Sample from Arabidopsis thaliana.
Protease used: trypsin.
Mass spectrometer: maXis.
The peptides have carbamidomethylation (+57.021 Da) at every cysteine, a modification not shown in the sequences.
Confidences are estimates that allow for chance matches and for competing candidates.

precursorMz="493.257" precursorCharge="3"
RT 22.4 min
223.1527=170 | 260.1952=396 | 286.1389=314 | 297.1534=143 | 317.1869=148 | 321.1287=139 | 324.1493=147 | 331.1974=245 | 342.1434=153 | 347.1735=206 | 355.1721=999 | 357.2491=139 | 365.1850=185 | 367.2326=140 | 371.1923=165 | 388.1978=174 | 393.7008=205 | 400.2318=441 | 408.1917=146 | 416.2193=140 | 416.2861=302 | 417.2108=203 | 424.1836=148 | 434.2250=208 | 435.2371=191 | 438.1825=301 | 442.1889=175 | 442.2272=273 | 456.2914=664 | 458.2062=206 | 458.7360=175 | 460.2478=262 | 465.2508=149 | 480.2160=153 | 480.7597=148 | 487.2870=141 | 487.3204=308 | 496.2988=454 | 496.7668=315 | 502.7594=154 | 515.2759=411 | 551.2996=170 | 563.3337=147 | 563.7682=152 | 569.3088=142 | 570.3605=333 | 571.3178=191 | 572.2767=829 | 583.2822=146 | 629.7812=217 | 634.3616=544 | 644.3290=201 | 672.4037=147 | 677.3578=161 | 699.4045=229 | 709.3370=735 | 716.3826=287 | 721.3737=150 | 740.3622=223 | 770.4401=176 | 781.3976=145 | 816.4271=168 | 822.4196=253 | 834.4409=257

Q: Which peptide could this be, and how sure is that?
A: TKGEVEAEM[+15.9949]AGVLK (confidence 99%)

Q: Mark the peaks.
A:
  634.36 y6
  515.28 b5
  260.20 y2
  570.36 y6-CH4SO
  487.32 y5
  416.29 y4
  834.44 y8
  699.40 y7-CH4SO
  644.33 b6
  770.44 y8-CH4SO
  816.43 y8-H2O
  487.29 a5
  416.22 b4

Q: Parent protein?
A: Acetyl-coenzyme A carboxylase carboxyl transferase subunit alpha, chloroplastic (CAC3, Q9LD43), residues 608 to 621 (shared; other genes: 1).